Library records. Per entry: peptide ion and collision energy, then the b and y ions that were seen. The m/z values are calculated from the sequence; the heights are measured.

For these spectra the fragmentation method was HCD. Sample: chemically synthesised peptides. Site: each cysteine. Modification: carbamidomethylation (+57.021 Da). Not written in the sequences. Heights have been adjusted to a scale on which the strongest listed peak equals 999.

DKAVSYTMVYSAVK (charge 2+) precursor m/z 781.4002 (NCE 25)
  147.113:321 = y1
  244.129:320 = b2
  315.166:295 = b3
  404.250:82 = y4
  414.235:370 = b4
  501.267:93 = b5
  567.314:90 = y5
  658.813:68 = b12^2+
  664.330:54 = b6
  723.887:116 = y13^2+
  797.423:75 = y7
  898.470:201 = y8
  1061.534:282 = y9
  1148.566:999 = y10
  1247.634:378 = y11
  1316.619:105 = b12
  1318.671:413 = y12

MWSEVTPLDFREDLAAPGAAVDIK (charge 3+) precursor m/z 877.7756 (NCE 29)
  147.113:95 = y1
  260.197:418 = y2
  318.127:621 = b2
  375.224:154 = y3
  385.724:78 = y8^2+
  405.159:134 = b3
  421.243:16 = y9^2+
  474.292:66 = y4
  534.202:118 = b4
  545.329:60 = y5
  616.366:41 = y6
  633.270:64 = b5
  673.388:172 = y7
  734.318:56 = b6
  770.441:510 = y8
  786.923:338 = y15^2+
  841.478:121 = y9
  844.436:54 = y16^2+
  900.978:39 = y17^2+
  912.515:81 = y10
  949.505:946 = y18^2+
  1000.028:814 = y19^2+
  1025.599:68 = y11
  1049.563:342 = y20^2+
  1114.084:176 = y21^2+
  1140.626:16 = y12
  1157.600:999 = y22^2+
  1186.565:21 = b22^2+
  1250.640:65 = y23^2+
  1425.770:29 = y14
  1572.838:29 = y15

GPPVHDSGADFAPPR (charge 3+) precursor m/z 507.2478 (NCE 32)
  155.081:241 = b2
  175.119:169 = y1
  185.116:160 = y3^2+
  272.172:128 = y2
  294.169:26 = y5^2+
  369.224:999 = y3
  440.262:476 = y4
  467.207:76 = b10^2+
  488.262:31 = b5
  576.259:55 = b12^2+
  585.270:175 = y11^2+
  587.330:265 = y5
  683.331:80 = y13^2+
  690.321:42 = b7
  702.357:107 = y6
  818.379:84 = b9
  830.416:38 = y8
  917.448:78 = y9
  933.406:199 = b10
  1032.474:86 = y10
  1080.474:37 = b11